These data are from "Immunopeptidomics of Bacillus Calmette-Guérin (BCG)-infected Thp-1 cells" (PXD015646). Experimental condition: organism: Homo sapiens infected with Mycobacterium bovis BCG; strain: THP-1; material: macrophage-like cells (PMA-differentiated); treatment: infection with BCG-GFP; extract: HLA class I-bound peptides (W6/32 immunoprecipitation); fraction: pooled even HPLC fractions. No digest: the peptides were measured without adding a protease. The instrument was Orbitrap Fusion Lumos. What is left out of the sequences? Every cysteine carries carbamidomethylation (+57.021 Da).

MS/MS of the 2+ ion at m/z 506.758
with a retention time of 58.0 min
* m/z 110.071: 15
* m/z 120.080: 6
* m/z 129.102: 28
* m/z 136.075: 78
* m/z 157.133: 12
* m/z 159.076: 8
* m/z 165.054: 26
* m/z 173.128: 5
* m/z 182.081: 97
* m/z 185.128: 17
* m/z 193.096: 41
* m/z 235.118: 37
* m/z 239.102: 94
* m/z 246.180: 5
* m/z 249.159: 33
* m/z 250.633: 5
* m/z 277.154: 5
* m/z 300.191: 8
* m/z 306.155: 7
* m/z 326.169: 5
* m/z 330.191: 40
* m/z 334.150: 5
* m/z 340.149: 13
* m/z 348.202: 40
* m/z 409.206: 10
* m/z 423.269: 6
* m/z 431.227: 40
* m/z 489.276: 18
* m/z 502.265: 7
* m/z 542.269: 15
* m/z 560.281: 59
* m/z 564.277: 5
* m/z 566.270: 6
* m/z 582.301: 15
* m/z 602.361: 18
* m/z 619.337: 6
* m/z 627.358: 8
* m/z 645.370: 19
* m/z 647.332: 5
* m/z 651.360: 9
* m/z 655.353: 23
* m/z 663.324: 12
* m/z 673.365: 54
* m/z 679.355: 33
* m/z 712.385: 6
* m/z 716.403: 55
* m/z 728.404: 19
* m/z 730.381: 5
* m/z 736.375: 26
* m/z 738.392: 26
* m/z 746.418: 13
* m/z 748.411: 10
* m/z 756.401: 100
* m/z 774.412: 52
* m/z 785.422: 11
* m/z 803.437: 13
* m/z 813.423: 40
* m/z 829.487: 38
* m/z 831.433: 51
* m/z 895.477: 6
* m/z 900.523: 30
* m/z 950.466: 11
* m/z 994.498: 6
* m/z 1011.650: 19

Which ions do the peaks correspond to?
182.081 -> y1, 239.102 -> y2, 340.149 -> y3, 235.118 -> b2, 348.202 -> b3, 560.281 -> b5, 673.365 -> b6, 774.412 -> b7, 831.433 -> b8, 330.191 -> b3-18, 542.269 -> b5-18, 655.353 -> b6-18, 756.401 -> b7-18, 813.423 -> b8-18, 645.370 -> a6, 746.418 -> a7, 803.437 -> a8, 159.076 -> internal TG, 326.169 -> internal IPD, 110.071 -> immonium H, 136.075 -> immonium Y

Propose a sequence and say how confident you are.
HPIPDLTGY [confident]
Probable second peptide in the scan: IAINISRNL [z=2] - 185.128 -> b2, 489.276 -> y4, 602.361 -> y5, 716.403 -> y6, 829.487 -> y7, 900.523 -> y8